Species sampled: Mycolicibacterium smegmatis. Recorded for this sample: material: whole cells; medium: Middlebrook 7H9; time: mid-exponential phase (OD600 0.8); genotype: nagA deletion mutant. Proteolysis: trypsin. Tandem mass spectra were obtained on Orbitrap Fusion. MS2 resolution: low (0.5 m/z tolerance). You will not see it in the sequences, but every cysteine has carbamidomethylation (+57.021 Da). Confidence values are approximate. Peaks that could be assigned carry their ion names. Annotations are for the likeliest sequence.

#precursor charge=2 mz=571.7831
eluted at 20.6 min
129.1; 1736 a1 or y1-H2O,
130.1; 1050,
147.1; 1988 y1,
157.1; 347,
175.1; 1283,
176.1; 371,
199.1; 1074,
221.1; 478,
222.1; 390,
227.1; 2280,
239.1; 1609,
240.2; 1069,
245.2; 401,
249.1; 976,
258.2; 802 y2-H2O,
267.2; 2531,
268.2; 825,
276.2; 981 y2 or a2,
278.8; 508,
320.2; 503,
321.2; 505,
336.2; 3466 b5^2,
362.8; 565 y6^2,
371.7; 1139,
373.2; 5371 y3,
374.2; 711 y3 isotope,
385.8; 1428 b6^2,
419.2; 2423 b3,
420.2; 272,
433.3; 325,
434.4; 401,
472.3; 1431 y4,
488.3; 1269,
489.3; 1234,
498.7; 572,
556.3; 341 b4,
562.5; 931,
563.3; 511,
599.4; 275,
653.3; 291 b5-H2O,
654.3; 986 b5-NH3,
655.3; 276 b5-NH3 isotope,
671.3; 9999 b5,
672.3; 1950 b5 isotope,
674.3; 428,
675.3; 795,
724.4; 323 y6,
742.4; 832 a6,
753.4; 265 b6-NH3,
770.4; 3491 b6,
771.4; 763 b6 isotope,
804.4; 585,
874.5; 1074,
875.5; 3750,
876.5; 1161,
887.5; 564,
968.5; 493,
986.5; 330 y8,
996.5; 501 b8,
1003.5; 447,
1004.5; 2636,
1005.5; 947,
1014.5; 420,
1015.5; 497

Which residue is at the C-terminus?
Residue: lysine (K).

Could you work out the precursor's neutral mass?
1141.552 Da. Working: subtract the proton mass 1.00728 from the m/z, then multiply by 2.

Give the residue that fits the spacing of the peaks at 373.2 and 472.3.
A residue mass of 99.1, that of valine (V), matches the observed gap of 99.1.

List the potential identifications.
RFDHDVPEK (near certain)

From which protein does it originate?
Fatty acid synthase (MSMEI_4637, I7GCU8), residues 3059 to 3067.

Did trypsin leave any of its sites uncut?
1, after R1.